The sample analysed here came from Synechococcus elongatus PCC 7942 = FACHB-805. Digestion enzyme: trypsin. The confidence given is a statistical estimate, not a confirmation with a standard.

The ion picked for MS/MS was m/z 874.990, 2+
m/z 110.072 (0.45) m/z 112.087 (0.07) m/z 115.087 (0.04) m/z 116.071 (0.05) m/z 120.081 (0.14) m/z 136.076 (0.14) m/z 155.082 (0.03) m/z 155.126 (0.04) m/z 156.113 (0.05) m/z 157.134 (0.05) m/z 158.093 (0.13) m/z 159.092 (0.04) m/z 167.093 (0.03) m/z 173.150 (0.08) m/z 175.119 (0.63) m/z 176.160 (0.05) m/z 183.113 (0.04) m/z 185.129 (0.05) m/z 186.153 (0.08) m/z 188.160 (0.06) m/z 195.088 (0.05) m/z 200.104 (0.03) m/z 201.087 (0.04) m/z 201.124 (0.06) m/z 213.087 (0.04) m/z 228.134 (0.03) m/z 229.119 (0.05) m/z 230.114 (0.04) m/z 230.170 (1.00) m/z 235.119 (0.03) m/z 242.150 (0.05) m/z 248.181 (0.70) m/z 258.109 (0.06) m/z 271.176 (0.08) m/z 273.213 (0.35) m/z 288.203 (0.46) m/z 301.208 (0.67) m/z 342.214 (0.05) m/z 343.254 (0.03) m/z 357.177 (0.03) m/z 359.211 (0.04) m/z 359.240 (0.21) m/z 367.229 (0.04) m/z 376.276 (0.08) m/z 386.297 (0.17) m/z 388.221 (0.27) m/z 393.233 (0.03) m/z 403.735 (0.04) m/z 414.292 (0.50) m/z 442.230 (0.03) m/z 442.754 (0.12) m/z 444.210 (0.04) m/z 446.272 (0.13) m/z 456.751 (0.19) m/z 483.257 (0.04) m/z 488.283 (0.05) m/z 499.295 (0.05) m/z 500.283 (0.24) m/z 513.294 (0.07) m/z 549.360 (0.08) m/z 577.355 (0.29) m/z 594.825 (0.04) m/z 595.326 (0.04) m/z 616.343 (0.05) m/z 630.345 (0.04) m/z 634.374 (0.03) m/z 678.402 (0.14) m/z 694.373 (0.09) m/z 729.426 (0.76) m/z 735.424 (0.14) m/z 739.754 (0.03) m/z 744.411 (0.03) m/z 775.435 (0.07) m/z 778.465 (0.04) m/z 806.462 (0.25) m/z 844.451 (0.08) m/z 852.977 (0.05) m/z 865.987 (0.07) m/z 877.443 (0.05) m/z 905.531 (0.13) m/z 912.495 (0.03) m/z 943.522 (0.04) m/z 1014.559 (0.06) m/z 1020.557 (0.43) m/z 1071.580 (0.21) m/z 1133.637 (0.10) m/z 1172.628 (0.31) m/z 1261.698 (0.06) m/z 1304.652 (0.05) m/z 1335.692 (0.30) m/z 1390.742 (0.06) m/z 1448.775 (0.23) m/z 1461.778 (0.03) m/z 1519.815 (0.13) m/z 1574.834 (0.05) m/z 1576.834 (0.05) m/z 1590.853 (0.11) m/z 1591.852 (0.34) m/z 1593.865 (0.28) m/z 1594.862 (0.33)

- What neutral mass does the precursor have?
  Using (m/z − 1.00728) × 2, the mass is 1747.965 Da.

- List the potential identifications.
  {"(+229.16)-ALYTGAVDLQEALR": "99%"}

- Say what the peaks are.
  intact tag = 230.170, y6 = 729.426, b1 = 301.208, y1 = 175.119, b2 = 414.292, y2 = 288.203, b8 = 1020.557, a1 = 273.213, y11 = 1172.628, y12 = 1335.692, b3 = 577.355, b6 = 806.462, y13 = 1448.775, y10 = 1071.580, y3 = 359.240, a2 = 386.297, b4 = 678.402, imm(Y) = 136.076, b5 = 735.424, y1-NH3 = 158.093, b7 = 905.531, b9 = 1133.637, y2-NH3 = 271.176, y7 = 844.451, a3 = 549.360, parent-H2O^2 = 865.987, imm(R-NH3) = 112.087, b11 = 1390.742, b10 = 1261.698, int. QE = 258.109, y9 = 1014.559, int. DL-CO = 201.124, int. LQ = 242.150, y4 = 488.283, int. AL = 185.129, int. DL = 229.119, int. AL-CO = 157.134, y5 = 616.343, y3-NH3 = 342.214, a6 = 778.465, y8 = 943.522, int. TGA = 230.114, int. EA = 201.087, b12 = 1461.778, int. GAV = 228.134, int. DLQ = 357.177, int. LQEA = 442.230

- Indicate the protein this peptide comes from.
  1-(5-phosphoribosyl)-5-[(5-phosphoribosylamino)methylideneamino] imidazole-4-carboxamide isomerase (hisA, Q8GJM0), residues 224 to 237.

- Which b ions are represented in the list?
  b1, b2, b3, b4, b5, b6, b7, b8, b9, b10, b11 and b12.